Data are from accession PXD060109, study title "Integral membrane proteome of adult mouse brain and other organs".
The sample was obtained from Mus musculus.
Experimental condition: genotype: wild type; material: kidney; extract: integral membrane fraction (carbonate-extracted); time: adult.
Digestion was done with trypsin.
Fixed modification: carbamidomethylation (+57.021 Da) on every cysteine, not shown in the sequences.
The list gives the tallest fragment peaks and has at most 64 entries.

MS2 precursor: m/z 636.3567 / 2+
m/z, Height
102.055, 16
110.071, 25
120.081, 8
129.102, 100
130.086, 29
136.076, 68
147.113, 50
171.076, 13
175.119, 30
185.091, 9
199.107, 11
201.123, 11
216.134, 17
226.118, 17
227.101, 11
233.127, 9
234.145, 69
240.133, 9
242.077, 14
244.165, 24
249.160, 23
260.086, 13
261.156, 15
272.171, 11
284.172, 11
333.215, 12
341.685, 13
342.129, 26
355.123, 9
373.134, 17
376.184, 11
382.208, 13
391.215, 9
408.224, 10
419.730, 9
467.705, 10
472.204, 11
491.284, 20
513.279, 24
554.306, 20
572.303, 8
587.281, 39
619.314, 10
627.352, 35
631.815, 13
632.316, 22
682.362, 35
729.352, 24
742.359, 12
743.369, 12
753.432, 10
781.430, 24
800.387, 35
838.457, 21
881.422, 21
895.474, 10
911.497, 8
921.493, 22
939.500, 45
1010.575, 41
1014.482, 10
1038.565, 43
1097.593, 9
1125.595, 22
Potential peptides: unassigned
Neutral mass: 1270.699 Da